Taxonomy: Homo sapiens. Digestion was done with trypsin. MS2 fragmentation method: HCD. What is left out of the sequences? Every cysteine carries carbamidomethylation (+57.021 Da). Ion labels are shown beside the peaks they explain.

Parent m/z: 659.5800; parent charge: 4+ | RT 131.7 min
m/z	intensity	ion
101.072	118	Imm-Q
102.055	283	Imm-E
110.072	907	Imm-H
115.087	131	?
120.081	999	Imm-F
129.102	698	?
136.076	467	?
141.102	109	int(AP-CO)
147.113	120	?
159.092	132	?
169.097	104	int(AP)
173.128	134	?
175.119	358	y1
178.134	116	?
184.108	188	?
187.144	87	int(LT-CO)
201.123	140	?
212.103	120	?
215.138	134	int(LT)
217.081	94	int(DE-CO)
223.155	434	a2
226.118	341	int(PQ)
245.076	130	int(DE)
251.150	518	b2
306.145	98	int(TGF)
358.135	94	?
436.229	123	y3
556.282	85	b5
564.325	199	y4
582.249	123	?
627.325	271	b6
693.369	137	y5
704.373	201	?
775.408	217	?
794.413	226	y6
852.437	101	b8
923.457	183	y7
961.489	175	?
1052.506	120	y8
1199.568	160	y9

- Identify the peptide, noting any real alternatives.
  HLTGFAPQIKDEVFEETEKNFR (90%)

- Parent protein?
  Dynamin-binding protein (DNMBP, Q6XZF7), residues 1010 to 1031.

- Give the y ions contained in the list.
  y1, y3, y4, y5, y6, y7, y8 and y9.

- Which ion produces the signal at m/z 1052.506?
  That's y8 at m/z 1052.506, in other words the last 8 residues (EETEKNFR), charge 1+.